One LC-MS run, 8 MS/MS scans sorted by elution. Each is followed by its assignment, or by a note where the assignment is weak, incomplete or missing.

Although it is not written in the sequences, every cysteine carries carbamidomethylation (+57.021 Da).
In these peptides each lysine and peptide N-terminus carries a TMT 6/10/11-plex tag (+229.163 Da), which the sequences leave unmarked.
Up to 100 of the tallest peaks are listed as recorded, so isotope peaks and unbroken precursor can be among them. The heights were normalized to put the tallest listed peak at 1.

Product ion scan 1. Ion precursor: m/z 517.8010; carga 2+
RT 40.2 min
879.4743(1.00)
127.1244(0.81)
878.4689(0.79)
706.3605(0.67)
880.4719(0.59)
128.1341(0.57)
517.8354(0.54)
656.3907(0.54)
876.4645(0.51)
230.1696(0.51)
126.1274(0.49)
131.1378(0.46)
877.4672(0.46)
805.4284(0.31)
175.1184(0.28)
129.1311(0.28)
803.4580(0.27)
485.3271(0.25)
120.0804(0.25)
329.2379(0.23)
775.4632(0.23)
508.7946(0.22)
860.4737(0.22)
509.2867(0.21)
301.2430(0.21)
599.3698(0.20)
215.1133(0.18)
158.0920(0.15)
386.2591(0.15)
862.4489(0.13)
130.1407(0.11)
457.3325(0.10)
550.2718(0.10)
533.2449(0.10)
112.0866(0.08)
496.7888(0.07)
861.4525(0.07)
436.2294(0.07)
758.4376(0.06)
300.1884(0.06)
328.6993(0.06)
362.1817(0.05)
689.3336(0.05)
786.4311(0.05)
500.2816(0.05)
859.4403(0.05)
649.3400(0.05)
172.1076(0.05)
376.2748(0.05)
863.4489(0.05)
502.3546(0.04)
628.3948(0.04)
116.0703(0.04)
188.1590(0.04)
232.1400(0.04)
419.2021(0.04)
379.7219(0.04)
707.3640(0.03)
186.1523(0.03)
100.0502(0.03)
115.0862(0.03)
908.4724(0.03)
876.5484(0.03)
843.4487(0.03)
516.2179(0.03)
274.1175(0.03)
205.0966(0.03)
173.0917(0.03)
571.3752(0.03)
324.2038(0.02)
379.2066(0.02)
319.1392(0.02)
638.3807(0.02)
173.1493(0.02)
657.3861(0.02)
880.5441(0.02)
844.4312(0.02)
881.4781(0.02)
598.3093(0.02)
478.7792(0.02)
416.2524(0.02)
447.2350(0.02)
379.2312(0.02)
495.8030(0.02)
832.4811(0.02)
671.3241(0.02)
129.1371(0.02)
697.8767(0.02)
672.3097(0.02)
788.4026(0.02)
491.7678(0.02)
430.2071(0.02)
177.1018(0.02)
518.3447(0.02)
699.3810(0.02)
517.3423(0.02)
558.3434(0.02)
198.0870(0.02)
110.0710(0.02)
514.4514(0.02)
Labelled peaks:
imm(R-NH3): 112.0866
imm(F): 120.0804
reporter: 126.1274
reporter: 127.1244
reporter: 128.1341
reporter: 129.1311
reporter: 129.1371
reporter: 130.1407
reporter: 131.1378
y1-NH3: 158.0920
y1: 175.1184
internal GF-CO: 177.1018
internal GF: 205.0966
y2-NH3: 215.1133
whole tag: 230.1696
y2: 232.1400
a1: 301.2430
internal NGF: 319.1392
b1: 329.2379
y3-NH3: 362.1817
y3: 379.2066
b2: 386.2591
y4-NH3: 419.2021
y4: 436.2294
a3: 457.3325
b3: 485.3271
precursor-H2O²⁺: 508.7946
precursor-NH3²⁺: 509.2867
y5-NH3: 533.2449
y5: 550.2718
a4: 571.3752
b4: 599.3698
a5: 628.3948
b5-H2O: 638.3807
y6: 649.3400
b5: 656.3907
y7-NH3: 689.3336
y7: 706.3605
y7 isotope: 707.3640
a6: 775.4632
b6-NH3: 786.4311
b6: 803.4580
a7: 832.4811
b7-NH3: 843.4487
b7: 860.4737
Putative peptide: VGVNGFGR (99%)
Modified residues: only the fixed ones
Precursor error: +0.3 ppm

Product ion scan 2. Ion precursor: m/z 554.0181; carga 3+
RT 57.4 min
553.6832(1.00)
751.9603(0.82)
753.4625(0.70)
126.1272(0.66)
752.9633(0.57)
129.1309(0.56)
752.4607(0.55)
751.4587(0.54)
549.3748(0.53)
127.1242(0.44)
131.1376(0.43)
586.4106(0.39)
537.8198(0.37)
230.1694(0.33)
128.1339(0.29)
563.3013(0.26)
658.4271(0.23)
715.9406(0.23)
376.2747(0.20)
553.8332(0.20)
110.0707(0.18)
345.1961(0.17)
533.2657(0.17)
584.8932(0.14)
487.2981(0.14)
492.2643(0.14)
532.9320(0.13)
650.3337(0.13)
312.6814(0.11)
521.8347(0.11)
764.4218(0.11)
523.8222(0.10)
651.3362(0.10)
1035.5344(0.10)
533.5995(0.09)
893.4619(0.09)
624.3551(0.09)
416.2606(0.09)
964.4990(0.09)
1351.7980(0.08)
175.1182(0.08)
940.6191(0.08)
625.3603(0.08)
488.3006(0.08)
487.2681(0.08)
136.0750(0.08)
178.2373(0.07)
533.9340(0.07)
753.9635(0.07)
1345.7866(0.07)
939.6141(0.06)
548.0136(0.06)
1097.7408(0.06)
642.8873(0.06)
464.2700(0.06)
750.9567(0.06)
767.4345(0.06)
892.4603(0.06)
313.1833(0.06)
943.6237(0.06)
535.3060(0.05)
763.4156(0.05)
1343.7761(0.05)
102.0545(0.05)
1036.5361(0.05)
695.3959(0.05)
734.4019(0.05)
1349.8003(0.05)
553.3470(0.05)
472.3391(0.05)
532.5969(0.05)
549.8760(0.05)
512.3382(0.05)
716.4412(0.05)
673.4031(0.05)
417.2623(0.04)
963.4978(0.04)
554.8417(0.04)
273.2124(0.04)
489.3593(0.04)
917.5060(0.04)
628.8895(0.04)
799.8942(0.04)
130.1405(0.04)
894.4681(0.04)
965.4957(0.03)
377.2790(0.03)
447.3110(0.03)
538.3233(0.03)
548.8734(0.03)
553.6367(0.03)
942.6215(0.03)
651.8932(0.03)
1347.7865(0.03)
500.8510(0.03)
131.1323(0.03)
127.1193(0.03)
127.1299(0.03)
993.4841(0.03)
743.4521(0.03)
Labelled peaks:
reporter: 126.1272
reporter: 127.1193
reporter: 127.1242
reporter: 127.1299
reporter: 128.1339
reporter: 129.1309
reporter: 130.1405
reporter: 131.1323
reporter: 131.1376
whole tag: 230.1694
b1: 345.1961
y1: 376.2747
y1 isotope: 377.2790
a2: 464.2700
y4²⁺: 472.3391
y2: 489.3593
b2: 492.2643
y5²⁺: 500.8510
internal PGK: 512.3382
a3: 535.3060
b6²⁺: 537.8198
b6²⁺ isotope: 538.3233
precursor-H2O³⁺: 548.0136
y6²⁺: 549.3748
y6²⁺ isotope: 549.8760
b3: 563.3013
y7²⁺: 584.8932
y3: 586.4106
b8²⁺: 642.8873
y8²⁺: 658.4271
y6: 1097.7408
Putative peptide: DFAPGKPLK (99%)
Modified residues: only the fixed ones
Precursor error: -0.2 ppm

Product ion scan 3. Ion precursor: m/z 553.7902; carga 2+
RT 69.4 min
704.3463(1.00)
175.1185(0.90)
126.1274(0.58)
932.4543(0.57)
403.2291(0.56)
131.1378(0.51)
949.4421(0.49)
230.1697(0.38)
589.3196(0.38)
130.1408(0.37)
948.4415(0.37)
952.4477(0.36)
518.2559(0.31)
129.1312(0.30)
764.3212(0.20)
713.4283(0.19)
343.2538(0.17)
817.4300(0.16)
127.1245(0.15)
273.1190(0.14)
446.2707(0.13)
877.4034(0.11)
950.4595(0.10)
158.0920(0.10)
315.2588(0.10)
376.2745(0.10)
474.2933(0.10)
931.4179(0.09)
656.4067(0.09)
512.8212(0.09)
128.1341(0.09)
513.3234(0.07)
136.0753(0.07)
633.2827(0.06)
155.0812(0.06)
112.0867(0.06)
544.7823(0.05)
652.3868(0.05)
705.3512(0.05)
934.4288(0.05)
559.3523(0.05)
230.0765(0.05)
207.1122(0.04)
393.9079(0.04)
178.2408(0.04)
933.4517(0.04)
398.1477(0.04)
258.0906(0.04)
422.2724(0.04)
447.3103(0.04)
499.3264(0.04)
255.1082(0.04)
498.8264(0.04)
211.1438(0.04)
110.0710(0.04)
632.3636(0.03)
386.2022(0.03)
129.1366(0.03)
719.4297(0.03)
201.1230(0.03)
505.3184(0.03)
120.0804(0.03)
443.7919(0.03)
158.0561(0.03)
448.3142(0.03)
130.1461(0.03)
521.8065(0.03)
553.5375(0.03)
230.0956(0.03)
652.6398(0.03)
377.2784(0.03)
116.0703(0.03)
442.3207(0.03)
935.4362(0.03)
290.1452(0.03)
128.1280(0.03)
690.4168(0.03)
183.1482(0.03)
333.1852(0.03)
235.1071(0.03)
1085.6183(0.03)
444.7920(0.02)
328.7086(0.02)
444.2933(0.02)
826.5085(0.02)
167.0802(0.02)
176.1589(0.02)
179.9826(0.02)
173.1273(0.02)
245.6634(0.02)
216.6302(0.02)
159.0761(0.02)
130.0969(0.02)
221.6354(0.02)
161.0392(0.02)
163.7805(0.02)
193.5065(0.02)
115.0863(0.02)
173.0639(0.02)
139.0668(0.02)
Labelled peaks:
imm(R-NH3): 112.0867
reporter: 126.1274
reporter: 127.1245
reporter: 128.1280
reporter: 128.1341
reporter: 129.1312
reporter: 129.1366
reporter: 130.1408
reporter: 130.1461
reporter: 131.1378
y1-NH3: 158.0920
y1: 175.1185
whole tag: 230.1697
y2-NH3: 273.1190
y2: 290.1452
a1: 315.2588
b1: 343.2538
y3-NH3: 386.2022
y3: 403.2291
b2: 474.2933
y4: 518.2559
precursor-H2O²⁺: 544.7823
b3: 589.3196
y5: 633.2827
b4: 704.3463
b4 isotope: 705.3512
y6: 764.3212
b5: 817.4300
b6: 932.4543
b6 isotope: 933.4517
Putative peptide: IMDDLDR (98%)
Modified residues: only the fixed ones
Precursor error: +1.6 ppm

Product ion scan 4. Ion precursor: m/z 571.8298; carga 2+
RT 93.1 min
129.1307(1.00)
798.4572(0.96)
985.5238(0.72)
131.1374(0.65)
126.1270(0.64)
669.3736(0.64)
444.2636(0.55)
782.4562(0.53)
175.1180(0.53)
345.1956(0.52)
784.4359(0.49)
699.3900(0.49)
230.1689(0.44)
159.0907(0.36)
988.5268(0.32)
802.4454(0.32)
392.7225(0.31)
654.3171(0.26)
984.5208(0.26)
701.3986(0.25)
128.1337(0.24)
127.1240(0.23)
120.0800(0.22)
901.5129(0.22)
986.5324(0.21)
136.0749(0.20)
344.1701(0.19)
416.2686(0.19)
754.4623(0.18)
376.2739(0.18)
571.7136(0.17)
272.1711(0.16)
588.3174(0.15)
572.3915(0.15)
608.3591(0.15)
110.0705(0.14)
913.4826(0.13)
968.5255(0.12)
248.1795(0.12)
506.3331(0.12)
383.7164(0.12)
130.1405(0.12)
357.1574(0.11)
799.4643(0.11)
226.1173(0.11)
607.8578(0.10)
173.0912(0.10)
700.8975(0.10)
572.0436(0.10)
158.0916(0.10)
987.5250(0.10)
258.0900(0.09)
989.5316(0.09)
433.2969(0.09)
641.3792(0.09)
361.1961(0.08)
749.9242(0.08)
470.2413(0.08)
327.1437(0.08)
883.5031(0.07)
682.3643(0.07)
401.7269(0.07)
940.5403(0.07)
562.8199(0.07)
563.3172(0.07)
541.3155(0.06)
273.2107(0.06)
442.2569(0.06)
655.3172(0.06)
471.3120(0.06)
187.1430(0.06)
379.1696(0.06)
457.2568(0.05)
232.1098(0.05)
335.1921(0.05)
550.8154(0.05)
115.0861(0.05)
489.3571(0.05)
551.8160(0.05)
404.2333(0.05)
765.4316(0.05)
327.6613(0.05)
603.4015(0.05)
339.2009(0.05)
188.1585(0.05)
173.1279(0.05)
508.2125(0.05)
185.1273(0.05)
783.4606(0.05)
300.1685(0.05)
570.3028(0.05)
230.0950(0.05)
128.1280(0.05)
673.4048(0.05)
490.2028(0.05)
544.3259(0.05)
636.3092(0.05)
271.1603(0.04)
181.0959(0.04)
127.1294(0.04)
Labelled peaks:
reporter: 126.1270
reporter: 127.1240
reporter: 127.1294
reporter: 128.1280
reporter: 128.1337
reporter: 129.1307
reporter: 130.1405
reporter: 131.1374
y1-NH3: 158.0916
imm(W): 159.0907
y1: 175.1180
whole tag: 230.1689
internal PQL: 339.2009
y2-NH3: 344.1701
b1: 345.1956
y2: 361.1961
a2: 416.2686
b2: 444.2636
y3-NH3: 457.2568
b3: 541.3155
precursor-H2O²⁺: 562.8199
precursor-H2O²⁺ isotope: 563.3172
a4: 641.3792
b4: 669.3736
y5-NH3: 682.3643
y5: 699.3900
a5: 754.4623
b5-NH3: 765.4316
b5: 782.4562
b5 isotope: 783.4606
y6: 798.4572
y6 isotope: 799.4643
Putative peptide: DVPQLWR (99%)
Modified residues: only the fixed ones
Precursor error: +0.3 ppm

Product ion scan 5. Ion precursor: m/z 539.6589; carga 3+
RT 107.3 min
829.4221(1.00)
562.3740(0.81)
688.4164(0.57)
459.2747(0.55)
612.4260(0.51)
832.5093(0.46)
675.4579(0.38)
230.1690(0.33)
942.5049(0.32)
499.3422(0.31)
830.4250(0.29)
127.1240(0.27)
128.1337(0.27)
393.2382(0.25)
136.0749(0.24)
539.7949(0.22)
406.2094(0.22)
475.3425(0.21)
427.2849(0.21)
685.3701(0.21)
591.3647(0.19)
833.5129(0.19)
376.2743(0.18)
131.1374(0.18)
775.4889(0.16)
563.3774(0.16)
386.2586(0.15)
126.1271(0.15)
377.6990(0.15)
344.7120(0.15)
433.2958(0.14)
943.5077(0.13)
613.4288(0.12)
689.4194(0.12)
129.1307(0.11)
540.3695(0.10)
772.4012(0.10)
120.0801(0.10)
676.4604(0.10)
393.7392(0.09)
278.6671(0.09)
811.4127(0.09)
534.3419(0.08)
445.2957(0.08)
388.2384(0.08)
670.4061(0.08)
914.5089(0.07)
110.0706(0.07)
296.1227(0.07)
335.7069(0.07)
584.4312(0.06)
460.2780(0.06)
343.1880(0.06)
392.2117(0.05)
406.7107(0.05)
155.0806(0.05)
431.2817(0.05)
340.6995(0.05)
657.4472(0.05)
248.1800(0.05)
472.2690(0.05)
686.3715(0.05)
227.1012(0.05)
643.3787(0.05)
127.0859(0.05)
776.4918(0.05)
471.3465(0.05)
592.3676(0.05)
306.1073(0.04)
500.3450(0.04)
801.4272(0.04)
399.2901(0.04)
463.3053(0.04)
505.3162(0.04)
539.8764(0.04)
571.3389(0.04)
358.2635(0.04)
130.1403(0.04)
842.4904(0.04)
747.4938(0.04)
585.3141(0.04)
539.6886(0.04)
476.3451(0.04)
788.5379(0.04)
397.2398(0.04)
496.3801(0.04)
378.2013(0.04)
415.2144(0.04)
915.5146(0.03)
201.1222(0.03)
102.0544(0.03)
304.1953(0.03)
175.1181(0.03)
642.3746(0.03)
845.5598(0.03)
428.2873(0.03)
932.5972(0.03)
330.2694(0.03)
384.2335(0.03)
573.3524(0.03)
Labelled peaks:
imm(E): 102.0544
reporter: 126.1271
reporter: 127.1240
reporter: 128.1337
reporter: 129.1307
reporter: 130.1403
reporter: 131.1374
whole tag: 230.1690
y5-NH3²⁺: 386.2586
b2: 388.2384
a3: 431.2817
b3: 459.2747
b3 isotope: 460.2780
y2: 475.3425
y2 isotope: 476.3451
y3: 562.3740
y3 isotope: 563.3774
y9-NH3²⁺: 571.3389
y4-H2O: 657.4472
y4: 675.4579
y4 isotope: 676.4604
b5: 685.3701
b5 isotope: 686.3715
b6: 772.4012
y5: 788.5379
a7: 801.4272
b7-H2O: 811.4127
b7: 829.4221
b7 isotope: 830.4250
y6: 845.5598
a8: 914.5089
a8 isotope: 915.5146
y7: 932.5972
b8: 942.5049
b8 isotope: 943.5077
Putative peptide: ASAPESGLLSKV (99%)
Modified residues: only the fixed ones
Precursor error: -0.1 ppm

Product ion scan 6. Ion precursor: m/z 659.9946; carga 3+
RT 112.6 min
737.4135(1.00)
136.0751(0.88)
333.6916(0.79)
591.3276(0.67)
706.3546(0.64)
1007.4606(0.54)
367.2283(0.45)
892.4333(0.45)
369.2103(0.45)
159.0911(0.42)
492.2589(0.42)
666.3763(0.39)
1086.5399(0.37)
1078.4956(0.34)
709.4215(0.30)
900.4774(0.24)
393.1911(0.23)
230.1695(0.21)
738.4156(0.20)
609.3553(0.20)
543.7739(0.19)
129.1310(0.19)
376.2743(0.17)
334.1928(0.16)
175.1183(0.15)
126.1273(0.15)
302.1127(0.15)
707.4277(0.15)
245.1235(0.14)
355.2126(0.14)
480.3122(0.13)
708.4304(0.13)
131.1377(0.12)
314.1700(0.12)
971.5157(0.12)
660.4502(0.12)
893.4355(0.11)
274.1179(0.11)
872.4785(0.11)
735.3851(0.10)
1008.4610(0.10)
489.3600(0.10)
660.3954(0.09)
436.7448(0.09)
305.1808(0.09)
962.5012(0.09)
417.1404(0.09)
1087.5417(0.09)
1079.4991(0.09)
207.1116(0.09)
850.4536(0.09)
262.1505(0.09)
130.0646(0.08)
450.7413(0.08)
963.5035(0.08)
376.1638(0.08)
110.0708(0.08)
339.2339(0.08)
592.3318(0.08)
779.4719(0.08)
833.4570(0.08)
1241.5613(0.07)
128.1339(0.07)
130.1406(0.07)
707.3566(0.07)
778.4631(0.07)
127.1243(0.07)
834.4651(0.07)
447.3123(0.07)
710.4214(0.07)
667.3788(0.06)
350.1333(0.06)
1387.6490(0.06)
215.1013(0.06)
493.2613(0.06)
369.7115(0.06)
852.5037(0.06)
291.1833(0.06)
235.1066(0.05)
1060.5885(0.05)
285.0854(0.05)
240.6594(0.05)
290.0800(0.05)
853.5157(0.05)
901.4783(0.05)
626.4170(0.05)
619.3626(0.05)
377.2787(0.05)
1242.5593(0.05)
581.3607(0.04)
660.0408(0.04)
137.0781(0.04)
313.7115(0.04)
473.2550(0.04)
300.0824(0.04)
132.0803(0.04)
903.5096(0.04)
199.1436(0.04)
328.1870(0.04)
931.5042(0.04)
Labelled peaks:
imm(H): 110.0708
reporter: 126.1273
reporter: 127.1243
reporter: 128.1339
reporter: 129.1310
reporter: 130.1406
reporter: 131.1377
imm(Y): 136.0751
imm(Y) isotope: 137.0781
imm(W): 159.0911
y1: 175.1183
internal VV: 199.1436
internal AY-CO: 207.1116
internal DV: 215.1013
whole tag: 230.1695
internal AY: 235.1066
b2²⁺: 240.6594
y2-NH3: 245.1235
y2: 262.1505
internal DW-CO: 274.1179
internal DW: 302.1127
b3²⁺: 305.1808
internal DVV: 314.1700
b4²⁺: 333.6916
b4²⁺ isotope: 334.1928
a1: 339.2339
internal YAD: 350.1333
b1: 367.2283
b5²⁺: 369.2103
b5²⁺ isotope: 369.7115
y3-NH3: 376.1638
y3: 393.1911
internal DWD: 417.1404
b6²⁺: 450.7413
b2: 480.3122
y4: 492.2589
y4 isotope: 493.2613
b8²⁺: 543.7739
a3: 581.3607
y5: 591.3276
y5 isotope: 592.3318
b3: 609.3553
b4: 666.3763
b4 isotope: 667.3788
y6: 706.3546
y6 isotope: 707.3566
a5: 709.4215
a5 isotope: 710.4214
b5: 737.4135
b5 isotope: 738.4156
a6: 872.4785
y7: 892.4333
y7 isotope: 893.4355
b6: 900.4774
b6 isotope: 901.4783
b7: 971.5157
y8: 1007.4606
y8 isotope: 1008.4610
y9: 1078.4956
y9 isotope: 1079.4991
b8: 1086.5399
b8 isotope: 1087.5417
y10: 1241.5613
y10 isotope: 1242.5593
b10: 1387.6490
Putative peptide: HLEGAYADWDVVMSR (99%)
Modified residues: only the fixed ones
Precursor error: +0.1 ppm

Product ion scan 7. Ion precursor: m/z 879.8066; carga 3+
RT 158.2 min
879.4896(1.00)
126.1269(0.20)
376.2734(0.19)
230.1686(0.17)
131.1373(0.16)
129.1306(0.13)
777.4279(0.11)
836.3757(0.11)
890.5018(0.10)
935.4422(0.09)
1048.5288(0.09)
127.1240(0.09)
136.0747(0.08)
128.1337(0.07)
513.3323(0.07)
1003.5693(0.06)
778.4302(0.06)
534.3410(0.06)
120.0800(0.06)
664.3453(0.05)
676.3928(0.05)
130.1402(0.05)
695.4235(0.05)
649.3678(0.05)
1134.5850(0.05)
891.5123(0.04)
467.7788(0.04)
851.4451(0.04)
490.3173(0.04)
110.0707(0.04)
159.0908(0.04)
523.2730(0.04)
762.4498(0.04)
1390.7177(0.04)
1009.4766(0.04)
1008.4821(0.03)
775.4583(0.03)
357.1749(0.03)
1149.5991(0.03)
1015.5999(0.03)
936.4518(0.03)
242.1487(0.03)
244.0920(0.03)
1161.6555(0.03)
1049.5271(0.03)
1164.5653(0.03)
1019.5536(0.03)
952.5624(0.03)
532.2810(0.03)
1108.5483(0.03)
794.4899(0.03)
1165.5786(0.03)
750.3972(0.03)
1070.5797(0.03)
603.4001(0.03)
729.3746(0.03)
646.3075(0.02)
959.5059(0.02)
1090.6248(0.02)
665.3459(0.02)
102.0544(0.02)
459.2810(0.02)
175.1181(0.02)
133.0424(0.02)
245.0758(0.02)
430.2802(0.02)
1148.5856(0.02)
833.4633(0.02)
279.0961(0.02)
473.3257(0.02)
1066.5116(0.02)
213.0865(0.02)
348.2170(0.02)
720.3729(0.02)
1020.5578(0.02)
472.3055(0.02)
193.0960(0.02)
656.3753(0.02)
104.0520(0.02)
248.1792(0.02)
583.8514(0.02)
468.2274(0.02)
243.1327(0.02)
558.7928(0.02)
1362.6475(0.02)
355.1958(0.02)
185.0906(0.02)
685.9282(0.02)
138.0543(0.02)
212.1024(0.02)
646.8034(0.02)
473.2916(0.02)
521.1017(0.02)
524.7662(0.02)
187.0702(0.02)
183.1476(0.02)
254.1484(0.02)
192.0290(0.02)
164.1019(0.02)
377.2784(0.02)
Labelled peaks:
imm(E): 102.0544
imm(M): 104.0520
imm(H): 110.0707
reporter: 126.1269
reporter: 127.1240
reporter: 128.1337
reporter: 129.1306
reporter: 130.1402
reporter: 131.1373
imm(C(cam)): 133.0424
imm(Y): 136.0747
whole tag: 230.1686
y1: 376.2734
y1 isotope: 377.2784
y2: 513.3323
b4-CH4SO: 656.3753
y3: 676.3928
b4: 720.3729
y4: 775.4583
b5: 833.4633
y5: 890.5018
y5 isotope: 891.5123
y14²⁺: 959.5059
y6: 1003.5693
b8-CH4SO: 1070.5797
b8: 1134.5850
y9: 1390.7177
Putative peptide: M(+15.99)LTELETAINCLIDVYHK (99%)
Modified residues: oxidation on M1
Precursor error: +0.8 ppm

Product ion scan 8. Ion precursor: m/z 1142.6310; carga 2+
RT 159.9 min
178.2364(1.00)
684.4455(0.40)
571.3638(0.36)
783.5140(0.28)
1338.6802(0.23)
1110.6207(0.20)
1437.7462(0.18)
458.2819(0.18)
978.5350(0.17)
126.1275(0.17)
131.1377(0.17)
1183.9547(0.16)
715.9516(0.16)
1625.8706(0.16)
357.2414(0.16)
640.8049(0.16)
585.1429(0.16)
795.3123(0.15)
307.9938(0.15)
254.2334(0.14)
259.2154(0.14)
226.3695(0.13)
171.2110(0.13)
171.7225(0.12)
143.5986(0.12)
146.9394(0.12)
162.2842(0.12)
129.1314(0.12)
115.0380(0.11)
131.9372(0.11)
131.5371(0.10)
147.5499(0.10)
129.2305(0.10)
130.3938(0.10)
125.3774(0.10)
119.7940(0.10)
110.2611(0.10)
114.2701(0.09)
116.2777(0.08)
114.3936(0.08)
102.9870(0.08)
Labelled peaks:
reporter: 126.1275
reporter: 129.1314
reporter: 131.1377
b2: 458.2819
b3: 571.3638
b4: 684.4455
b5: 783.5140
y12-CH4SO: 1338.6802
y13-CH4SO: 1437.7462
Putative peptide: DILIVVGNEIIEAPM(+15.99)AWR (60%)

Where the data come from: The sample comes from Felis catus. The sample: material: kidney cortex. Cleavage enzyme: trypsin. The mass spectrometer was Orbitrap Fusion Lumos.